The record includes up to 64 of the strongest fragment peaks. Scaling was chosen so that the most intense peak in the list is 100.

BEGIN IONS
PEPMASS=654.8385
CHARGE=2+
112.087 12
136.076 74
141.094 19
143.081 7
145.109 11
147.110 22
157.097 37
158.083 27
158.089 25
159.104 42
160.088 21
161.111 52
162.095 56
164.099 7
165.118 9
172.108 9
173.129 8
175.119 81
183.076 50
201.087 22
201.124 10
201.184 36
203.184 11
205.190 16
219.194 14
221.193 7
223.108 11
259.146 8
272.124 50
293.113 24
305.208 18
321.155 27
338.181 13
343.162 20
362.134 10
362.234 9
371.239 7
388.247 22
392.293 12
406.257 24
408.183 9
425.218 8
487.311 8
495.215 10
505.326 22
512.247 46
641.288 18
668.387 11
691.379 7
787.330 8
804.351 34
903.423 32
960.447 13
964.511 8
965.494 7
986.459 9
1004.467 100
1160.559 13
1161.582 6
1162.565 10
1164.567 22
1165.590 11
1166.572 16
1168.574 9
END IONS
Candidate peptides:
1. (itraq8)-TVYESSYR - 99%
Mass error: -3.0 ppm; Share of listed intensity explained: 32%; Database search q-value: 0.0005
Explained peaks: 175.119 y1; 136.076 immonium Y; 512.247 y4; 804.351 y6; 903.423 y7; 321.155 y2-NH3; 406.257 b1; 505.326 b2; 641.288 y5; 338.181 y2; 112.087 immonium R-NH3; 668.387 b3; 495.215 y4-NH3; 408.183 y3-NH3; 425.218 y3; 487.311 b2-H2O; 787.330 y6-NH3

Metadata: The sample under study is from Phaeodactylum tricornutum. The sample: material: cells. Digestion protease: trypsin. The data come from LTQ Orbitrap Velos.